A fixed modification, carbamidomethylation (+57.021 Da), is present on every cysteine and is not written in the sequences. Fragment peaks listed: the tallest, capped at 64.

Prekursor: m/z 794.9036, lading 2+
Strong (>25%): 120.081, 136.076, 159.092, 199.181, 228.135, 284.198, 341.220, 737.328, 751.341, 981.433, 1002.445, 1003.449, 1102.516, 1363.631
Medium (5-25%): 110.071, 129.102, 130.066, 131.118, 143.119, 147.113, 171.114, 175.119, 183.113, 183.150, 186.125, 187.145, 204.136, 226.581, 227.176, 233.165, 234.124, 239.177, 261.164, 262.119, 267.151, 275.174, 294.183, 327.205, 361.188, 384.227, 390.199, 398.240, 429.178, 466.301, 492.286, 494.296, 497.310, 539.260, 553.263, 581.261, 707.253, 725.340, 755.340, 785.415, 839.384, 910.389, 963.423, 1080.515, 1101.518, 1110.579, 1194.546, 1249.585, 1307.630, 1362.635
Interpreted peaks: 120.081: imm(F); 136.076: imm(Y); 159.092: imm(W); 175.119: y1; 199.181: a2; 227.176: b2; 341.220: b3; 361.188: int NFV; 539.260: y4; 725.340: y5; 839.384: y6; 1002.445: y7; 1101.518: y8; 1362.635: y10
Rank 1: LINFVYNWSYNR, high, 99%
Monoisotopic mass: 1587.7834 Da
Protein: NAD(P)H-quinone oxidoreductase subunit 5, chloroplastic (ndhF, P56752)
Taxon: Arabidopsis thaliana

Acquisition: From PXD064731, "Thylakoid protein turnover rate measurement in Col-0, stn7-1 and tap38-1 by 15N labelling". Taxon: Arabidopsis thaliana. Thylakoid proteins reduced (TCEP), alkylated (iodoacetamide), trypsin in-solution digest, C18 desalting; nano-LC (Ultimate 3000, PepMap C18) on Orbitrap Exploris 240 with a long acetonitrile gradient; 15N metabolic labelling for turnover. Experimental condition: strain: Col-0; genotype: wild type; treatment: 15N metabolic labelling. Proteins were digested with trypsin. The peptide ions were fragmented by HCD; the mass spectrometer was Orbitrap Exploris 240.